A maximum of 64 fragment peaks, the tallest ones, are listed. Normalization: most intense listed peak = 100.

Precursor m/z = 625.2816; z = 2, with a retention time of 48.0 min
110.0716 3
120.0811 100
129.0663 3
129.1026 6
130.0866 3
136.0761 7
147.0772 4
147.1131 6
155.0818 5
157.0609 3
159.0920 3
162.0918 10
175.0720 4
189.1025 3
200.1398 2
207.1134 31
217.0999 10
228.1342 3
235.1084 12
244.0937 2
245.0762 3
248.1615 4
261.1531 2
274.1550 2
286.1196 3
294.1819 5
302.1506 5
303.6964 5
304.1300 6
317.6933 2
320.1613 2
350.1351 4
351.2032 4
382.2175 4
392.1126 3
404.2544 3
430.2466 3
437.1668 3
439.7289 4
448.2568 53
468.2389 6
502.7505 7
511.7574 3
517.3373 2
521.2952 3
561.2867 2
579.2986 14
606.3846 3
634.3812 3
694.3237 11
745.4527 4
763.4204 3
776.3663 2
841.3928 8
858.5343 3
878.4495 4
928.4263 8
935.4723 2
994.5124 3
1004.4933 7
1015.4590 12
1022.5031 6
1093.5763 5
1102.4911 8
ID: FSSSFDMPGFK
Confidence: very strong
Calculated monoisotopic mass: 1248.5485 Da | Error: +0.1 ppm | Matched intensity: 70% | Cleavages seen: 10 of 10
Matched peaks:
147.11 y1+
294.18 y2+
351.20 y3+
448.26 y4+
579.30 y5+
694.32 y6+
841.39 y7+
928.43 y8+
1015.46 y9+
1102.49 y10+
235.11 b2+
129.10 y1-H2O+
130.09 y1-NH3+
430.25 y4-H2O+
217.10 b2-H2O+
304.13 b3-H2O+
207.11 a2+
147.08 SS-CO internal
155.08 PG internal
157.06 SS-H2O internal
175.07 SS internal
302.15 PGF internal
350.14 SFD internal
437.17 SSFD internal
120.08 imm F

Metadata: Peptides were produced with trypsin as the protease. Fragmentation by HCD.